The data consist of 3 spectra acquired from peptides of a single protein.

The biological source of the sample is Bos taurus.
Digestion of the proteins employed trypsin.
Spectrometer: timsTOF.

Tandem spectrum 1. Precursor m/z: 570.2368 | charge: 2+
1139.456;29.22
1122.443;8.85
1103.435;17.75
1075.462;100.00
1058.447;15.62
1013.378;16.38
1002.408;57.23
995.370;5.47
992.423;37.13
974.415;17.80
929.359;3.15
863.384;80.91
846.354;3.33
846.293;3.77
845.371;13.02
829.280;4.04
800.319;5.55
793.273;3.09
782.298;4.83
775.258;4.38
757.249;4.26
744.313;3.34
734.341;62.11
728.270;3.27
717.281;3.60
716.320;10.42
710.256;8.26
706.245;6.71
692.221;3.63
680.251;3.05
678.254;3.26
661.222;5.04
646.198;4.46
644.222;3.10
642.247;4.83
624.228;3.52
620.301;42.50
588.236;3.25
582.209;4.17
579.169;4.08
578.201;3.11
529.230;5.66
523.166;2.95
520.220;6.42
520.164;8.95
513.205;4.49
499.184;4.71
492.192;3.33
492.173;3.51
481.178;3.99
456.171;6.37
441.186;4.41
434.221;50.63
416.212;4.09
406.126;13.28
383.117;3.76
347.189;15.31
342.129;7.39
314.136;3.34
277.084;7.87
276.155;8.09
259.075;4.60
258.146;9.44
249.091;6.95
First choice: M(+15.99)EENWSAEK (prob. 0.99)
Interpreted peaks:
276.155: y2
347.189: y3
434.221: y4
620.301: y5
734.341: y6
863.384: y7
992.423: y8
277.084: b2
406.126: b3
520.164: b4
706.245: b5
793.273: b6
258.146: y2-H2O
416.212: y4-H2O
845.371: y7-H2O
846.354: y7-NH3
974.415: y8-H2O
259.075: b2-H2O
342.129: b3-CH4SO
456.171: b4-CH4SO
642.247: b5-CH4SO
775.258: b6-H2O
800.319: b7-CH4SO
846.293: b7-H2O
929.359: b8-CH4SO
249.091: a2
492.173: a4
678.254: a5
1139.456: precursor

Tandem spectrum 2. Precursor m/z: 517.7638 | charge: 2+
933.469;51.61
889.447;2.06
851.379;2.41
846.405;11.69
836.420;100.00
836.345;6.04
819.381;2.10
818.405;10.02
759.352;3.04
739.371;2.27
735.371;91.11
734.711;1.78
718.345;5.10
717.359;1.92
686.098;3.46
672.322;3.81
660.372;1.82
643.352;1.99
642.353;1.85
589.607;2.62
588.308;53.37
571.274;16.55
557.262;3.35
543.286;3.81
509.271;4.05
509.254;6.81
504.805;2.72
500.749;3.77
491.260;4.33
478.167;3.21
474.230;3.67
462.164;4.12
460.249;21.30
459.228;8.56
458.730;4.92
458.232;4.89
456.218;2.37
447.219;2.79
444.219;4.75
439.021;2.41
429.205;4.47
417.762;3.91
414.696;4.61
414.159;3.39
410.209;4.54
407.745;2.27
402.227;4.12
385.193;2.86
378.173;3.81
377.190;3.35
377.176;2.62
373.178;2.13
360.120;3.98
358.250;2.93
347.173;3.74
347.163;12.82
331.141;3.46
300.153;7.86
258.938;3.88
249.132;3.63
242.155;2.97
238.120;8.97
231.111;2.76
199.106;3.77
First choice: TPTFQLGDR (prob. 0.99)
Interpreted peaks:
347.163: y3
460.249: y4
588.308: y5
735.371: y6
836.420: y7
933.469: y8
199.106: b2
300.153: b3
447.219: b4
571.274: y5-NH3
717.359: y6-H2O
718.345: y6-NH3
818.405: y7-H2O
819.381: y7-NH3
458.232: y8-H2O(2+)
458.730: y8-NH3(2+)
429.205: b4-H2O
557.262: b5-H2O
509.254: precursor-NH3(2+)
377.176: internal TFQ
474.230: internal PTFQ

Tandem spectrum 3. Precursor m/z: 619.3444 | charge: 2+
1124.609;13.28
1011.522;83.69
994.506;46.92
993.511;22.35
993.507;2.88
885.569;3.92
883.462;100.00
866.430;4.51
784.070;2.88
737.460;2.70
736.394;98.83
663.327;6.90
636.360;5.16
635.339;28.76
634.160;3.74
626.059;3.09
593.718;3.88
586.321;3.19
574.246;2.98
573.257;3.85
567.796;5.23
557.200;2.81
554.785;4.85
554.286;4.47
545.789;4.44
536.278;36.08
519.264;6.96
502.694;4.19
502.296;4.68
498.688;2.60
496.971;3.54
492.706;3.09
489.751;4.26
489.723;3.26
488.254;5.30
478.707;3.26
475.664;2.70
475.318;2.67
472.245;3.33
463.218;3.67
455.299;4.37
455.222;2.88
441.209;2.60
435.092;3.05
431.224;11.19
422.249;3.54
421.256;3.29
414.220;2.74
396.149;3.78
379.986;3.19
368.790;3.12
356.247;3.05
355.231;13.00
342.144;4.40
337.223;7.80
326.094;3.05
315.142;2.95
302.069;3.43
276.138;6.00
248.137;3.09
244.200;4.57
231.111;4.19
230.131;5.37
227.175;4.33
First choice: ILQFTVDVFR (prob. 0.90)
Interpreted peaks:
421.256: y3
536.278: y4
635.339: y5
736.394: y6
883.462: y7
1011.522: y8
1124.609: y9
227.175: b2
355.231: b3
502.296: b4
519.264: y4-NH3
866.430: y7-NH3
993.511: y8-H2O
994.506: y8-NH3
554.286: y9-NH3(2+)
337.223: b3-H2O
586.321: b5-NH3
463.218: internal FTVD
554.785: y9-NH3(2+) isotope

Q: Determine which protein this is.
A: Zona pellucida sperm-binding protein 3 (ZP3, P48830).

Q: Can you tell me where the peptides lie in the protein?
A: MEENWSAEK (176-184), TPTFQLGDR (186-194), ILQFTVDVFR (259-268).

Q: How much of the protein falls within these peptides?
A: Sequence coverage: 28/421 residues, 7%.